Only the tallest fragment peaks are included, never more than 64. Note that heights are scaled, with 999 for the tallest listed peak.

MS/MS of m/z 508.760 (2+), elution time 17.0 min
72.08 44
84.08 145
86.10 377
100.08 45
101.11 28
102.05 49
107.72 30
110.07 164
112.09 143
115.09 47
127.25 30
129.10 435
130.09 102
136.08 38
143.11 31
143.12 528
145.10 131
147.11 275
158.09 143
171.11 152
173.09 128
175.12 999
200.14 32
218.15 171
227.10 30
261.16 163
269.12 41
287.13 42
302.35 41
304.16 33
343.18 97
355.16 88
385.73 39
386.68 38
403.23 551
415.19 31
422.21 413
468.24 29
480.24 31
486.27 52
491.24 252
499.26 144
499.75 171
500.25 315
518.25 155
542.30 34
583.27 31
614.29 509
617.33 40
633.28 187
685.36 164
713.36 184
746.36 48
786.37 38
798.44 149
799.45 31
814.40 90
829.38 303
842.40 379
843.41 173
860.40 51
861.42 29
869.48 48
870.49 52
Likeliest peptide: GLGRDDVER, probability 99%
Formula: C40H69N15O16 | Explained intensity: 59% | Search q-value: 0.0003 | Stretches of unproven order: G1-L2, G3-R4
Fragment annotation: 175.12 y1, 403.23 y3, 143.12 a2, 614.29 b6, 842.40 b8, 86.10 Imm-L/I, 500.25 prec-NH3++, 829.38 y7-NH3, 633.28 y5, 713.36 b7, 499.75 prec-H2O++, 685.36 a7, 518.25 y4, 171.11 b2, 499.26 b5, 112.09 Imm-R-NH3, 158.09 y1-NH3, 102.05 Imm-E, 72.08 Imm-V, 287.13 y2-NH3, 386.68 y6-NH3++, 304.16 y2, 200.14 a3, 415.19 y7-NH3++

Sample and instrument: Protein cleavage by trypsin.